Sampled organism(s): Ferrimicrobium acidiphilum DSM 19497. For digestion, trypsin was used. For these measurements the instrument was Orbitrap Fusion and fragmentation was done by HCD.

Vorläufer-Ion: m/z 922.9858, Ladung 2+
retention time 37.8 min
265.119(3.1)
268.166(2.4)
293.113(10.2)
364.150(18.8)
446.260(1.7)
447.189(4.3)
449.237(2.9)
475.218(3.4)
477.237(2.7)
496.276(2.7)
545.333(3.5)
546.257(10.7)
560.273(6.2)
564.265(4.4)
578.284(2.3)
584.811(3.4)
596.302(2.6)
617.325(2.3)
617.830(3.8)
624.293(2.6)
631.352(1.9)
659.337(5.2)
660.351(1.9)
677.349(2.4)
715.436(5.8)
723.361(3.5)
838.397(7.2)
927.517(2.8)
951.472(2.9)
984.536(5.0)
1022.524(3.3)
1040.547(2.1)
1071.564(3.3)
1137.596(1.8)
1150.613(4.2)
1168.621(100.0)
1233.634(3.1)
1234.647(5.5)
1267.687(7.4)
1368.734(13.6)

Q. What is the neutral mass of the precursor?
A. Evaluating 2 × (m/z − 1.00728) gives 1843.957 Da.

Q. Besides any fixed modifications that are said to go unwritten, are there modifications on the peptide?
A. No modifications to list.

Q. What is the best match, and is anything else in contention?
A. YEAITVPSGPDGLVDLAK
How sure: near certain
Next best: none

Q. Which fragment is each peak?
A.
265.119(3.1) a2
268.166(2.4) ?
293.113(10.2) b2
364.150(18.8) b3
446.260(1.7) y4
447.189(4.3) ?
449.237(2.9) a4
475.218(3.4) ?
477.237(2.7) b4
496.276(2.7) ?
545.333(3.5) y5
546.257(10.7) ?
560.273(6.2) b5-H2O
564.265(4.4) ?
578.284(2.3) b5
584.811(3.4) y12^2
596.302(2.6) ?
617.325(2.3) ?
617.830(3.8) ?
624.293(2.6) ?
631.352(1.9) ?
659.337(5.2) b6-H2O
660.351(1.9) ?
677.349(2.4) b6
715.436(5.8) y7
723.361(3.5) ?
838.397(7.2) ?
927.517(2.8) y9
951.472(2.9) ?
984.536(5.0) y10
1022.524(3.3) ?
1040.547(2.1) ?
1071.564(3.3) y11
1137.596(1.8) ?
1150.613(4.2) y12-H2O
1168.621(100.0) y12
1233.634(3.1) ?
1234.647(5.5) ?
1267.687(7.4) y13
1368.734(13.6) y14

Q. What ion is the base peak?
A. The ion y12 gives the peak at m/z 1168.621; it corresponds to the last 12 residues (PSGPDGLVDLAK), charge 1+.